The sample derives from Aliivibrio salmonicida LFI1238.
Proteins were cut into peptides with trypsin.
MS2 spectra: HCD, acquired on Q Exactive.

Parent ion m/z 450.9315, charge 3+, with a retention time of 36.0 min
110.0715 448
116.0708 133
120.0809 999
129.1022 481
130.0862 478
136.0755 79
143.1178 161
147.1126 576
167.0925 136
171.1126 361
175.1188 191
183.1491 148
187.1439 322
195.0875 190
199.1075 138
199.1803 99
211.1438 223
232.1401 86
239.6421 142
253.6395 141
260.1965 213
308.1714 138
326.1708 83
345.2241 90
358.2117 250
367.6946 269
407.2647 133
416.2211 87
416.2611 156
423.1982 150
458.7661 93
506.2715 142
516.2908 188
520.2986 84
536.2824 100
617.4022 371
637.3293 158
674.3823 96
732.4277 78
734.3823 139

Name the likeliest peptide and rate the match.
PTIGHLDPLFIK [near certain, 99%]

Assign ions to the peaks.
120.0809 [immonium F], 147.1126 [y1+], 129.1022 [y1-H2O+], 130.0862 [y1-NH3+], 110.0715 [immonium H], 617.4022 [y5+], 171.1126 [a2+], 367.6946 [b7++], 358.2117 [internal-PLF], 211.1438 [internal-PL], 260.1965 [y2+], 195.0875 [internal-GH], 423.1982 [internal-GHLD], 183.1491 [internal-PL-CO], 506.2715 [b5+], 253.6395 [b5++], 734.3823 [b7+], 199.1075 [b2+], 308.1714 [internal-IGH], 167.0925 [internal-GH-CO], 407.2647 [y3+], 416.2211 [b8++], 520.2986 [y9++], 326.1708 [internal-LDP], 732.4277 [y6+]

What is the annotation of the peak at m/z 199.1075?
mz=199.1075; ion=b2+; description=the first 2 residues (PT), charge 1+

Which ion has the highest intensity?
You are looking at immonium F at m/z 120.0809, which corresponds to the immonium ion of phenylalanine.

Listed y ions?
y1, y2, y3, y5, y6 and y9.

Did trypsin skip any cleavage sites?
None were missed.